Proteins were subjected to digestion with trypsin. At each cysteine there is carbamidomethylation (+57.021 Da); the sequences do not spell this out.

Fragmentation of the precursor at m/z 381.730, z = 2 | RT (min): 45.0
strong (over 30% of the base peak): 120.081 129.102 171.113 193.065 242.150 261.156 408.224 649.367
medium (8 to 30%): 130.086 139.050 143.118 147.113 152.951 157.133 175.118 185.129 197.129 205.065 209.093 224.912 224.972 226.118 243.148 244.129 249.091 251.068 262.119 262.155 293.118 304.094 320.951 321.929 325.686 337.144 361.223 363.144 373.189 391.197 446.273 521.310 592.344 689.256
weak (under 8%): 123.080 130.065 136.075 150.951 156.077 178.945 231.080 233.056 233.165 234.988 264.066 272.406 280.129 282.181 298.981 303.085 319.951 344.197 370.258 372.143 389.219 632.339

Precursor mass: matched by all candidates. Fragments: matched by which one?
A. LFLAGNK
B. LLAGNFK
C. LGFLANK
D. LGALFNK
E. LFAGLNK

LGALFNK, choice D. Matched fragment ions of the b and y series: 4 for A, 3 for B, 5 for C, 8 for D and 4 for E.

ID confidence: very strong, 99%
Matched peaks:
mz,ion
147.11,y1
261.16,y2
408.22,y3
521.31,y4
592.34,y5
649.37,y6
171.11,b2
242.15,b3
129.10,y1-H2O
130.09,y1-NH3
244.13,y2-NH3
391.20,y3-NH3
632.34,y6-NH3
143.12,a2
157.13,internal AL-CO
185.13,internal AL
262.12,internal FN
389.22,internal GALF
120.08,immonium F